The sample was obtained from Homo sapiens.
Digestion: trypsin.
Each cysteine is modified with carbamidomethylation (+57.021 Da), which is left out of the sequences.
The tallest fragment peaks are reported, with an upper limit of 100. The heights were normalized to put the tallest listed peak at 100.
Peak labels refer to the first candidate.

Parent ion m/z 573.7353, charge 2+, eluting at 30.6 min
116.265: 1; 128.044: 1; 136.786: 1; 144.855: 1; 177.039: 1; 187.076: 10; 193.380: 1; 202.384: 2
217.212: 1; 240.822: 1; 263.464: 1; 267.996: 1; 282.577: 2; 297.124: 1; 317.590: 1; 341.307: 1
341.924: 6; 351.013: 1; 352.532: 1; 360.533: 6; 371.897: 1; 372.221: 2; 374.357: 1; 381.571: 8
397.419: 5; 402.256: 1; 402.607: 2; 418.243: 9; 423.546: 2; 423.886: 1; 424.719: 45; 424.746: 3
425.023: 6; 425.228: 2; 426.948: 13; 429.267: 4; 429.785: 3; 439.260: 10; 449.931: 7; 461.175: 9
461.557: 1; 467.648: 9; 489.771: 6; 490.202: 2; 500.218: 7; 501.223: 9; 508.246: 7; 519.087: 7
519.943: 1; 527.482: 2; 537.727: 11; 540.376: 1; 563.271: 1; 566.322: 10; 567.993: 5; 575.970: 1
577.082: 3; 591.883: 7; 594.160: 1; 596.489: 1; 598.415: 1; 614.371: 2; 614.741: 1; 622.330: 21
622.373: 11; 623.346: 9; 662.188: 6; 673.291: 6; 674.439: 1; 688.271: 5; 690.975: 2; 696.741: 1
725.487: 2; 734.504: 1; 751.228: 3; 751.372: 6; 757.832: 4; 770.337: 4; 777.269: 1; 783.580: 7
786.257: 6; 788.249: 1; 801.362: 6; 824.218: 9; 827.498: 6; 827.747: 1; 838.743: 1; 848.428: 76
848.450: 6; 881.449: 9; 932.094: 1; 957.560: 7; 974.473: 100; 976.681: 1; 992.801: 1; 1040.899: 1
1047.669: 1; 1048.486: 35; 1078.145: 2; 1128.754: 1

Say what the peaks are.
- y4+, 418.243
- y6+, 622.330
- y7+, 751.372
- y8+, 848.428
- y8++, 424.719
- b7+, 786.257
- b7-H3PO4+, 688.271

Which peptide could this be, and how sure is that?
S(+79.97)MPEGFGVSR
Assignment confidence: very high, 99%

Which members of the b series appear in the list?
b7.

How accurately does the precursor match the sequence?
The calculated m/z is 573.7361, so the error is -1.4 ppm.

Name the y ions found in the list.
y4, y6, y7 and y8.